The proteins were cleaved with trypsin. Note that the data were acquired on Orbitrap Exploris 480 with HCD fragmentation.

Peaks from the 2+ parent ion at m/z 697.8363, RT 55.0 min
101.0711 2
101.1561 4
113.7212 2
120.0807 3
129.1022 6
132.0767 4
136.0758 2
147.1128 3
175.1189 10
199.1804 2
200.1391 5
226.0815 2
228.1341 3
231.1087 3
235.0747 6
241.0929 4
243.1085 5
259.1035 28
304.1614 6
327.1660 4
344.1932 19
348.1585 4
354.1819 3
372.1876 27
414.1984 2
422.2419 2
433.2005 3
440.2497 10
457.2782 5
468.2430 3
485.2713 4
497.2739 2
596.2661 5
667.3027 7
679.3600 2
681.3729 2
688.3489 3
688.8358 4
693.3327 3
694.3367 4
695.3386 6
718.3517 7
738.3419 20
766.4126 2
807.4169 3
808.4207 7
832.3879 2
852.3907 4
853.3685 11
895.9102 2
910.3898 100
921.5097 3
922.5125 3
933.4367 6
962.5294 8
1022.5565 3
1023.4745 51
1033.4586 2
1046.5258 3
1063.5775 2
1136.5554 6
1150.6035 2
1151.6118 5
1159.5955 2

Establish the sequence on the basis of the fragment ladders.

Precursor (2+) at m/z 697.8363: neutral mass 1393.658 Da.

y ions, from the C-terminus, starting at water plus a proton (19.018):
y1 175.1189: +156.1011 = R
y2 304.1614: +129.0425 = E
y3 433.2005: +129.0391 = E
y4 596.2661: +163.0656 = Y
y5 667.3027: +71.0366 = A
y6 738.3419: +71.0392 = A
y7 853.3685: +115.0266 = D
y8 910.3898: +57.0213 = G
y9 1023.4745: +113.0847 = L/I
y10 1136.5554: +113.0809 = L/I
Last y ion to whole peptide (MH+): 258.11 = a gap that this step does not resolve

b ladder, starting at 1.007 for a proton, read from the N-terminus:
b ion 259.1035: +258.0962 = possibly E + E
b ion 372.1876: +113.0841 = L/I
b ion 485.2713: +113.0837 = L/I

Putting the steps together: [258.0962]LLGDAAYEER. This is not a full sequence. Read L as L or I.

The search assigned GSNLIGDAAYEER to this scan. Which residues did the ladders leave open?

258.0962: GSN, 258.096 by calculation
The whole peptide comes to 1393.647 Da, against 1393.658 measured.

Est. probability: 90%
Peak labels: Imm-Y (136.08), y1 (175.12), int. NL-CO (200.14), int. NL (228.13), a3 (231.11), b3-H2O (241.09), b3 (259.10), y2 (304.16), a4 (344.19), b4 (372.19), y3 (433.20), a5 (457.28), b5-NH3 (468.24), b5 (485.27), y4 (596.27), y5 (667.30), y6 (738.34), y7 (853.37), y8 (910.39), y9 (1023.47), y10 (1136.56)
Probably co-isolated: SM[+15.9949]IITNPPYGER, charge 2, m/z 697.34; its peaks: b2 (235.07), b3 (348.16), y6 (718.35), y8 (933.44), y9 (1046.53)